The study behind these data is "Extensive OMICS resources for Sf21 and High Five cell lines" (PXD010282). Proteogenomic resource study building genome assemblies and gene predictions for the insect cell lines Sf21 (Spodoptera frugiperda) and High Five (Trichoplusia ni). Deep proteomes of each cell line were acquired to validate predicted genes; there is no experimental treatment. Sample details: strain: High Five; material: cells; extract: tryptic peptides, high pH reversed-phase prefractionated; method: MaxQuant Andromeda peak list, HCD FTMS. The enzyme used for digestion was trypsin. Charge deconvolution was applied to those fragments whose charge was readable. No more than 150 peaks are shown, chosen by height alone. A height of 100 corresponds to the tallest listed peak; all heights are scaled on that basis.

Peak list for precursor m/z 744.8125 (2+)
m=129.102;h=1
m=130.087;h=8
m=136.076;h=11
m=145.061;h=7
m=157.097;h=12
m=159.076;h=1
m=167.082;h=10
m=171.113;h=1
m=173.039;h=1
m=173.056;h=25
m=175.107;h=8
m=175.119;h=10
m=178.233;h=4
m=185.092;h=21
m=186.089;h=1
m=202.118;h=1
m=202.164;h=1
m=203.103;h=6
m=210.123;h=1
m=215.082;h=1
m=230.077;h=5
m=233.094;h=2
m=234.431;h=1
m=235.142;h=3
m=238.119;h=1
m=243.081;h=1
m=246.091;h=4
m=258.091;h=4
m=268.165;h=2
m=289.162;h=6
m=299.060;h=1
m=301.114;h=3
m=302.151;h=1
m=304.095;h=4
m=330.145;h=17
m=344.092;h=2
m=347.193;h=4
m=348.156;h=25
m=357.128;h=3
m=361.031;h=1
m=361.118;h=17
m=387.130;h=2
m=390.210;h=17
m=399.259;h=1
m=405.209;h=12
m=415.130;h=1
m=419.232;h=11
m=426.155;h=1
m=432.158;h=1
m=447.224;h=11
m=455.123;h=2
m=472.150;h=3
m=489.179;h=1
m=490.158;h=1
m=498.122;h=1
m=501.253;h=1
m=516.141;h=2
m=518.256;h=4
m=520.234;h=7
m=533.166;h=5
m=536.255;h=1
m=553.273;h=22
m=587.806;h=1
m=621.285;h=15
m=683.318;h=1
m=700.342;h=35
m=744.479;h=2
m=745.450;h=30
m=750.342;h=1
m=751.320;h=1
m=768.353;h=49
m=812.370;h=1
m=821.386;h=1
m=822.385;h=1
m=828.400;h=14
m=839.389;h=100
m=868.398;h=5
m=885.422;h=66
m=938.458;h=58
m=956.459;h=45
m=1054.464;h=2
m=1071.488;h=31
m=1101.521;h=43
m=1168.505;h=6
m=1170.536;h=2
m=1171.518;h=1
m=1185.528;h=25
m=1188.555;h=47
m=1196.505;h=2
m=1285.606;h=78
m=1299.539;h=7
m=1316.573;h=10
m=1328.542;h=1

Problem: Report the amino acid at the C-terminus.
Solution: Residue: arginine (R).

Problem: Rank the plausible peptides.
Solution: [Carbamyl]-EMNDAGQFYTNR, probability 90%

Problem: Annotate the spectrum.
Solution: 885.422 = y7; 956.459 = y8; 700.342 = y5; 1071.488 = y9; 173.056 = b1; 1185.528 = y10; 553.273 = y4; 390.210 = y3; 361.118 = MND internal; 828.400 = y6; 136.076 = imm. Y; 1316.573 = y11; 175.119 = y1; 145.061 = a1; 1299.539 = y11-NH3; 289.162 = y2; 1168.505 = y10-NH3; 533.166 = b4; 230.077 = ND internal; 868.398 = y7-NH3; 246.091 = MN internal; 304.095 = b2; 301.114 = NDA internal; 516.141 = b4-NH3; 1054.464 = y9-NH3; 683.318 = y5-NH3; 186.089 = GQ internal; 432.158 = MNDA internal

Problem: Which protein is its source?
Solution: Adenylyl cyclase-associated protein (LOC118271515, A0A9R0D7G0, Spodoptera frugiperda), residues 450 to 461 (not unique: other genes encoding it, 2).

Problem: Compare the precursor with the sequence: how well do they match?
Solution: The calculated value is m/z 744.8122, and the resulting error is +0.3 ppm.